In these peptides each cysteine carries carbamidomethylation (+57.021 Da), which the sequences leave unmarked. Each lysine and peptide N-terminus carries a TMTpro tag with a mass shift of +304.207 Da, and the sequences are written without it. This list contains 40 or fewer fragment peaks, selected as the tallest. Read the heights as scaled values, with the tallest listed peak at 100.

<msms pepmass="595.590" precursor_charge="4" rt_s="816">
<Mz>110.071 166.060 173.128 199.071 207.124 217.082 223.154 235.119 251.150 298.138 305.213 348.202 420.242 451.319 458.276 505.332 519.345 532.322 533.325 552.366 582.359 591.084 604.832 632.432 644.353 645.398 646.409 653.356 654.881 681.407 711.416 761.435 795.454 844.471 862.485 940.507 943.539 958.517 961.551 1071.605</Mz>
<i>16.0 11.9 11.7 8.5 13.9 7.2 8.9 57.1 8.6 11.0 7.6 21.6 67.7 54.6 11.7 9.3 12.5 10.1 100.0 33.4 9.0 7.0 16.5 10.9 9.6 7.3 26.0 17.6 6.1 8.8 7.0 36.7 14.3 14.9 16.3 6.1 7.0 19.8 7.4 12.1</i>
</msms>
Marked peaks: y(1) (451.319), y(2) (552.366), y(3) (681.407), y(4) (795.454), y(5) (958.517), y(6) (1071.605), y(7)²⁺ (604.832), y(8)²⁺ (653.356), b(1) (420.242), b(2) (533.325), b(3) (646.409), b(4) (761.435), b(5) (862.485), b(6) (961.551), b(9)²⁺ (654.881), b(10)²⁺ (711.416), y(5)-H2O (940.507), y(8)-H2O²⁺ (644.353), b(5)-H2O (844.471), b(6)-H2O (943.539), a(2) (505.332), precursor-H2O⁴⁺ (591.084), int DT-H2O (199.071), int PH-CO (207.124), int DT (217.082), int HL-CO (223.154), int PH (235.119), int HL (251.150), int LPH (348.202), immonium H (110.071), cleaved tag (305.213)
Best hit: DLLDTVLPHLYNETK (99%)
Mods: only the fixed ones; Calculated monoisotopic mass: 2378.3343 Da; Matched intensity: 87%; Backbone bonds with an ion: 14 of 14; From protein: Cullin-associated NEDD8-dissociated protein 1 (CAND1, Q86VP6); Organism: Homo sapiens; Order taken from the database: none

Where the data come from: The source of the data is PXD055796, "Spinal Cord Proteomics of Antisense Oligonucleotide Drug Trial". Organism: Homo sapiens. The sample: run type: fraction series; material: spinal cord tissue; extract: high-pH reversed-phase peptide fraction; fraction: 06. The digest was prepared with trypsin. Setup: Orbitrap Astral, HCD.